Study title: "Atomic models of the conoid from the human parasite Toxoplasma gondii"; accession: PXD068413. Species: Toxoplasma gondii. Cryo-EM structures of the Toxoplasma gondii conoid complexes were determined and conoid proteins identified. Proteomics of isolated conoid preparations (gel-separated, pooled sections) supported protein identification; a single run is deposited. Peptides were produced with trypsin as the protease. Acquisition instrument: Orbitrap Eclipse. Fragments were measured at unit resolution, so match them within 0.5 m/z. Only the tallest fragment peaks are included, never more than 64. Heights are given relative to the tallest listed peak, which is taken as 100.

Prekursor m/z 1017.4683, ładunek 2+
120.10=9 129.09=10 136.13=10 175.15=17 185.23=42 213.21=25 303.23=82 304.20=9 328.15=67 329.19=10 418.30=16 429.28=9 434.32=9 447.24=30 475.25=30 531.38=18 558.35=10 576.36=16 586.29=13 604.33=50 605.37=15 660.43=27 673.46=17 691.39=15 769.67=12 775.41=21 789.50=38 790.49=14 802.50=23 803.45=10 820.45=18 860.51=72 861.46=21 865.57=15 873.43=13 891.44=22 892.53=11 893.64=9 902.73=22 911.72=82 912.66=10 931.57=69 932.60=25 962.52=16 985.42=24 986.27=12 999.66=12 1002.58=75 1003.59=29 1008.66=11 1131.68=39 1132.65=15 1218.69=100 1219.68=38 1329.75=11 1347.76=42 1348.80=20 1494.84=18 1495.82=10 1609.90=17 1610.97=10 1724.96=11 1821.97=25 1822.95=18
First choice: VIPDDFESEAAAEELDQR 99%
Modifications: none; Chemical formula: C86H132N22O35; Calculated mass: 2032.9225 Da; Precursor mass error: -0.2 ppm; Intensity explained: 66%; Bonds covered: 16 of 17; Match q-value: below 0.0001; Precursor neutral mass: 2032.922 Da; Residues whose order the peaks leave open: V1-I2
Assigned peaks: immonium F 120.10; y1 175.15; a2 185.23; b2 213.21; y2 303.23; y3 418.30; y4 531.38; y5 660.43; y6 789.50; y6 isotope 790.49; y7 860.51; y7 isotope 861.46; y16-H2O++ 902.73; y16++ 911.72; y8 931.57; y8 isotope 932.60; y9 1002.58; y9 isotope 1003.59; precursor-H2O++ 1008.66; y10 1131.68; y10 isotope 1132.65; y11 1218.69; y11 isotope 1219.68; y12-H2O 1329.75; y12 1347.76; y12 isotope 1348.80; y13 1494.84; y13 isotope 1495.82; y14 1609.90; y14 isotope 1610.97; y15 1724.96; y16 1821.97; y16 isotope 1822.95